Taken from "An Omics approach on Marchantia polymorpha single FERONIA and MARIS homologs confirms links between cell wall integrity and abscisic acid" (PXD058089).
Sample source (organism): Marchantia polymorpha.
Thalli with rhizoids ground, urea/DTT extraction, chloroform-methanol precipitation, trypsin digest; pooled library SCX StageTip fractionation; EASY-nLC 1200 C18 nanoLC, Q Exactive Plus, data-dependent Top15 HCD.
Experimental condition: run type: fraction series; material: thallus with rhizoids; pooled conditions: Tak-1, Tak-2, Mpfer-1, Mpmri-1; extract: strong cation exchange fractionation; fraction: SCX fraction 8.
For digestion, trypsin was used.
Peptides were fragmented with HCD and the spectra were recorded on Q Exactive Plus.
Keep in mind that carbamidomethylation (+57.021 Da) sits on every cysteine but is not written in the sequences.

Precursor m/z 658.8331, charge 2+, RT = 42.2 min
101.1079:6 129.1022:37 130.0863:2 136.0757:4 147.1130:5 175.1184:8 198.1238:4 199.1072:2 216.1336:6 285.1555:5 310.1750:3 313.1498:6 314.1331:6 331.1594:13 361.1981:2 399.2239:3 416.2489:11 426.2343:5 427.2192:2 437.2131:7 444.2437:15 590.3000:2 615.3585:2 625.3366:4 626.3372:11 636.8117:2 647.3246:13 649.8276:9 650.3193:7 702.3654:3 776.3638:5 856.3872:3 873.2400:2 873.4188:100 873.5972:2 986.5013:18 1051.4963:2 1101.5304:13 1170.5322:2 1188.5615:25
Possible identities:
1) KSDLPEGTQWR (99%)
Modified residues: none; Elemental formula: C57H89N17O19; Matched intensity: 76%; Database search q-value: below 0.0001; Neutral mass: 1315.652 Da
Marked peaks:
| m/z | ion |
|---|---|
| 101.1079 | a1 |
| 175.1184 | y1 |
| 198.1238 | b2-18 |
| 199.1072 | b2-17 |
| 216.1336 | b2 |
| 313.1498 | b3-18 |
| 314.1331 | b3-17 |
| 331.1594 | b3 |
| 361.1981 | y2 |
| 416.2489 | a4 |
| 426.2343 | b4-18 |
| 427.2192 | b4-17 |
| 437.2131 | y7(2+) |
| 444.2437 | b4 |
| 590.3000 | y4 |
| 647.3246 | y5 |
| 649.8276 | precursor-18(2+) |
| 650.3193 | precursor-17(2+) |
| 776.3638 | y6 |
| 856.3872 | y7-17 |
| 873.4188 | y7 |
| 986.5013 | y8 |
| 1101.5304 | y9 |
| 1188.5615 | y10 |